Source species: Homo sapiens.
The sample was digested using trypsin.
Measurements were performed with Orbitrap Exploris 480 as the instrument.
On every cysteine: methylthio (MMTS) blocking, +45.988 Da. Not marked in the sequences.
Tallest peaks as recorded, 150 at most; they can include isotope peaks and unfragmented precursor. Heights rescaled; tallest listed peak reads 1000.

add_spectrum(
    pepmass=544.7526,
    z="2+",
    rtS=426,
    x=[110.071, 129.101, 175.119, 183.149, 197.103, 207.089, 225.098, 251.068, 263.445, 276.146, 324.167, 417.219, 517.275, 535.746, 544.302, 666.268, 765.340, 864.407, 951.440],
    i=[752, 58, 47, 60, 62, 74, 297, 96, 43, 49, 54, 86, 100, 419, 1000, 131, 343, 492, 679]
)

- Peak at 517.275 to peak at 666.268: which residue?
  Taking the difference yields 148.993, in agreement with cysteine (C) with methylthio (MMTS) blocking, residue mass 148.997.

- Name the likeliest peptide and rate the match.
  HSVVCPASSR - very high, 99%

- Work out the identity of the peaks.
  y1 175.119
y5 517.275
y6 666.268
y7 765.340
y8 864.407
y9 951.440
b2 225.098
b3 324.167
b2-H2O 207.089
a2 197.103
prec-H2O(2+) 535.746
immonium H 110.071